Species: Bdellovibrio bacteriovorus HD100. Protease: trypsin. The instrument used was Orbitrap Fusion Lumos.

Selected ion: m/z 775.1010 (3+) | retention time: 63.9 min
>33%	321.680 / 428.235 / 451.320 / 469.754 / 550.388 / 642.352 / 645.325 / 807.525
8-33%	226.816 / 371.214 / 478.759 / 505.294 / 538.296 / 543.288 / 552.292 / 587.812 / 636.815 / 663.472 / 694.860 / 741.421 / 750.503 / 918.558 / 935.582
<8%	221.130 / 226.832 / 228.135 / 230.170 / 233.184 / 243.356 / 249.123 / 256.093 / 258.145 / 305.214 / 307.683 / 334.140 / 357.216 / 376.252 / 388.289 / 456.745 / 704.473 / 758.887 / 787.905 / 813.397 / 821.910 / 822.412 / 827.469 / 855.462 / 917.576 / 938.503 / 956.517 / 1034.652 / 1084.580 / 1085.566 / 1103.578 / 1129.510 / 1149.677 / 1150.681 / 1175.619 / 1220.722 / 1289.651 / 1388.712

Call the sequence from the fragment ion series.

The precursor ion at m/z 775.1010 carries charge 3+, so its neutral mass is 2322.281 Da.

y series, read from the C-terminus, starting from water plus a proton (19.018):
y1 451.320: +432.302 = K(+304.21)
y2 550.388: +99.068 = V
y3 663.472: +113.084 = L/I
y4 750.503: +87.031 = S
y5 807.525: +57.022 = G
y6 935.582: +128.057 = Q
y7 1034.652: +99.070 = V
y8 1149.677: +115.025 = D
y9 1220.722: +71.045 = A
Intact peptide (MH+) less the final y ion: 1102.57 = a stretch that the mass alone does not identify

For the b series, read from the N-terminus and start from a proton (1.007):
b1 376.252: +375.245 = A with the terminal +304.21
b2 505.294: +129.042 = E
b3 642.352: +137.058 = H
b4 741.421: +99.069 = V
b5 855.462: +114.041 = N
b6 956.517: +101.055 = T
b7 1103.578: +147.061 = F
b ion 1289.651: +186.073 = perhaps W, or A + D, or E + G (order unknown)
b ion 1388.712: +99.061 = V

The matching peptide is [TMTpro]-AEHVNTFADVQGSIVK[TMTpro]; 2322.283 Da is its calculated mass. The ladders do not distinguish L from I.

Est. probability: 0.99
Marked peaks: y1 451.320, y2 550.388, y3 663.472, y4 750.503, y5 807.525, y6 935.582, y7 1034.652, y8 1149.677, y9 1220.722, b1 376.252, b2 505.294, b3 642.352, b3++ 321.680, b4 741.421, b4++ 371.214, b5 855.462, b5++ 428.235, b6 956.517, b6++ 478.759, b7 1103.578, b7++ 552.292, b8++ 587.812, b9 1289.651, b9++ 645.325, b10 1388.712, b10++ 694.860, b11++ 758.887, y6-H2O 917.576, y6-NH3 918.558, b6-H2O 938.503, b6-H2O++ 469.754, b7-H2O 1085.566, b7-H2O++ 543.288, b9-NH3++ 636.815, b13-H2O++ 821.910, a5 827.469, int(TF-CO) 221.130, int(VQ) 228.135, int(TF) 249.123, int(GSI) 258.145, int(FAD) 334.140, int(GSIV) 357.216, cleaved tag 305.214, b13-H2O++ isotope 822.412, y8 isotope 1150.681